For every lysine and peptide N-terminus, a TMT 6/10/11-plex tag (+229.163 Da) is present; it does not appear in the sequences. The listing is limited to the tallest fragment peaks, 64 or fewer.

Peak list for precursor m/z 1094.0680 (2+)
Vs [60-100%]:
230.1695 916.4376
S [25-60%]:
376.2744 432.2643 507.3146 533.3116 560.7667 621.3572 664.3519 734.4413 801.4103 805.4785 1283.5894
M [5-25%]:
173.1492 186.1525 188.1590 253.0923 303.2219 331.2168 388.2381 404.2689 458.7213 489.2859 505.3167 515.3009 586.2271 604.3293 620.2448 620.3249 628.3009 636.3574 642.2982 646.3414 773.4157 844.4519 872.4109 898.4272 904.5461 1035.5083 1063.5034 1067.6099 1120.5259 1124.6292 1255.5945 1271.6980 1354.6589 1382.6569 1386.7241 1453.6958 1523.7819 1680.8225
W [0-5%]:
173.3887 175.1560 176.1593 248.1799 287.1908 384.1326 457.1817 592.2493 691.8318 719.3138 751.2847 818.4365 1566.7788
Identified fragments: 376.2744 y(1) | 507.3146 y(2) | 621.3572 y(3) | 734.4413 y(4) | 805.4785 y(5) | 904.5461 y(6) | 1067.6099 y(7) | 1124.6292 y(8) | 1271.6980 y(9) | 636.3574 y(9)(2+) | 1386.7241 y(10) | 1523.7819 y(11) | 331.2168 b(1) | 432.2643 b(2) | 533.3116 b(3) | 664.3519 b(4) | 801.4103 b(5) | 916.4376 b(6) | 1063.5034 b(7) | 1120.5259 b(8) | 560.7667 b(8)(2+) | 1283.5894 b(9) | 642.2982 b(9)(2+) | 1382.6569 b(10) | 691.8318 b(10)(2+) | 1453.6958 b(11) | 1566.7788 b(12) | 1680.8225 b(13) | 604.3293 y(3)-17 | 515.3009 b(3)-18 | 646.3414 b(4)-18 | 898.4272 b(6)-18 | 303.2219 a(1) | 404.2689 a(2) | 505.3167 a(3) | 773.4157 a(5) | 1035.5083 a(7) | 1255.5945 a(9) | 1354.6589 a(10) | 253.0923 internal HD | 384.1326 internal MHD | 457.1817 internal HDFG | 230.1695 cleaved tag
Rank 1: TTTMHDFGYVALNMK
Posterior probability: 99%
Next best: none close
Modifications: only the fixed ones
Calculated mass: 2186.1270 Da
Error: -2.5 ppm
Intensity explained: 87%
Taxon: Drosophila melanogaster
Precursor neutral mass: 2186.121 Da
Order taken from the database: none

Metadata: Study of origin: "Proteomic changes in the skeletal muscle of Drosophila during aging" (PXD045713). Sample origin: Drosophila melanogaster. Sample details: run type: fraction series; strain: w1118; material: thorax (skeletal muscle), male; mixed conditions: age 1 week and 8 weeks; fraction: 3. The digest was prepared with trypsin. MS/MS on Orbitrap Fusion, fragmentation by HCD.